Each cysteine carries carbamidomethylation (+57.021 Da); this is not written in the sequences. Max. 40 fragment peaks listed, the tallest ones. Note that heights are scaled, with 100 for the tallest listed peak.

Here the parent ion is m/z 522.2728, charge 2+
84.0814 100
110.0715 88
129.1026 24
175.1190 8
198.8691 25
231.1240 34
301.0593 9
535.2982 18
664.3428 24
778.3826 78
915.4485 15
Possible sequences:
* KHNENFVR, probability 0.99
Elemental formula: C45H70N16O13
Mass error: +0.2 ppm
Explained intensity: 78%
Cleavages seen: 5 of 7
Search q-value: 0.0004
Specificity: one end was not made by the enzyme
Interpreted peaks: immonium K-NH3 84.0814, immonium H 110.0715, y1+ 175.1190, y4+ 535.2982, y5+ 664.3428, y6+ 778.3826, y7+ 915.4485

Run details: Taxonomy: Homo sapiens. Experimental condition: material: neutrophil extracellular trap proteins (nuclease-released); treatment: PMA (phorbol 12-myristate 13-acetate); dose: 50 nM; time: 4 h stimulation; medium: RPMI 1640 with 2% human AB serum. Proteolysis: trypsin. Spectra were acquired on Q Exactive.